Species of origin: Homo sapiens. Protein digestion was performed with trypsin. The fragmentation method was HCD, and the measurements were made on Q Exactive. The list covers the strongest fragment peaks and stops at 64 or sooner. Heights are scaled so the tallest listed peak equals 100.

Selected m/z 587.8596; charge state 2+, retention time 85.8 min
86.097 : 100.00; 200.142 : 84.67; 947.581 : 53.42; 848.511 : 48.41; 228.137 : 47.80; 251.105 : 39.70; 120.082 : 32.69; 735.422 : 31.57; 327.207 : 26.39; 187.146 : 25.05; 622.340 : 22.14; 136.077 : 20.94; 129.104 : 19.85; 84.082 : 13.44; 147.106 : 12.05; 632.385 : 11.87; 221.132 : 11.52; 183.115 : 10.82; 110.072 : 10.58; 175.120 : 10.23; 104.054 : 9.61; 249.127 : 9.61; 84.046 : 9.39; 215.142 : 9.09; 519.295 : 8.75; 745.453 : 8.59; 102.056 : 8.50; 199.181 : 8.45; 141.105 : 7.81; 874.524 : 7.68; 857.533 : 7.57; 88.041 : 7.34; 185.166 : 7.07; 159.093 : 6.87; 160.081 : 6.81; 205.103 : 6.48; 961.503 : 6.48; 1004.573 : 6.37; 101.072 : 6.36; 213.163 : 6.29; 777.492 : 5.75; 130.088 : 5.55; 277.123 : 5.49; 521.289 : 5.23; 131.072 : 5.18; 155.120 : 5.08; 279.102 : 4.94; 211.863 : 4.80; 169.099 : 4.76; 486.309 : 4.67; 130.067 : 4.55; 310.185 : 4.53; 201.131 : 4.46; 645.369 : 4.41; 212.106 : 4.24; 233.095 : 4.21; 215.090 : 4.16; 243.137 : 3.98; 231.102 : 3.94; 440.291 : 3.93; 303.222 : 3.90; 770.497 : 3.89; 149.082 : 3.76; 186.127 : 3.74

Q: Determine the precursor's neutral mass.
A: M = (m/z − 1.00728) × 2 = 1173.705 Da.

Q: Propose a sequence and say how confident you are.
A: NIVLLTQAFR (99%)

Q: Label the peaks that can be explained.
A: y1+ 175.12 | y4+ 521.29 | y5+ 622.34 | y6+ 735.42 | y7+ 848.51 | y8+ 947.58 | b2+ 228.14 | b3+ 327.21 | b4+ 440.29 | a2+ 200.14 | int. IV-CO 185.17 | int. LT-CO 187.15 | int. IV 213.16 | int. LT 215.14 | immonium Q-NH3 84.05 | immonium L/I 86.10 | immonium Q 101.07 | immonium F 120.08

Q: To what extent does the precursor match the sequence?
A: m/z (calc) = 587.8508; error = +15.0 ppm.

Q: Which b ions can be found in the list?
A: b2, b3 and b4.

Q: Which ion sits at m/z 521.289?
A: Peak at m/z 521.289, assigned y4+: the last 4 residues (QAFR), charge 1+.